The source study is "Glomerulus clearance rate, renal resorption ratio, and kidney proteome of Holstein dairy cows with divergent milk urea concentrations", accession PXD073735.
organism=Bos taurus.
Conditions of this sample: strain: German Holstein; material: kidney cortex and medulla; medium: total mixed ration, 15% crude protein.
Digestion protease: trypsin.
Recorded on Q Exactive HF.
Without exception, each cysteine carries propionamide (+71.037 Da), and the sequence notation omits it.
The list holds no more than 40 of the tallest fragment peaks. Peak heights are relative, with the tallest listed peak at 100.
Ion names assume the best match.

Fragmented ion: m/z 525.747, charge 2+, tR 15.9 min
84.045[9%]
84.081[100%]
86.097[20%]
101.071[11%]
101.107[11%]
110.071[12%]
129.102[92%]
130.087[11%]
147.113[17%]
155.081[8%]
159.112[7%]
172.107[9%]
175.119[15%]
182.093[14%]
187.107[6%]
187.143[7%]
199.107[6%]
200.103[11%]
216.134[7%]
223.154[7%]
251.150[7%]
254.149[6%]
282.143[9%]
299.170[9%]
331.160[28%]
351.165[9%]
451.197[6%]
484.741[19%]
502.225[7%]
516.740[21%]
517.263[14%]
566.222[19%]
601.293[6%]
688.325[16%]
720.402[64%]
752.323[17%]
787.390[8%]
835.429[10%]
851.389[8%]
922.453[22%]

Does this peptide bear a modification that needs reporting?
Yes, this peptide carries oxidation on M8.

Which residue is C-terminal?
R, arginine.

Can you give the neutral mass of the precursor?
Evaluating 2 × (m/z − 1.00728) gives 1049.479 Da.

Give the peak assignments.
ion	m/z
p-H2O 2+	516.740
y4	566.222
y6	752.323
y6-CH4SO	688.325
y1	175.119
b2-H2O	182.093
a1	101.071
b2	200.103
E-H2O immonium	84.045
b3-NH3	282.143
b3	299.170
a2	172.107
y7-CH4SO	787.390
y7	851.389
y4-CH4SO	502.225
y3	451.197
y5-CH4SO	601.293

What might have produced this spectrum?
1. QAVSVDEM[Oxidation]R (99%)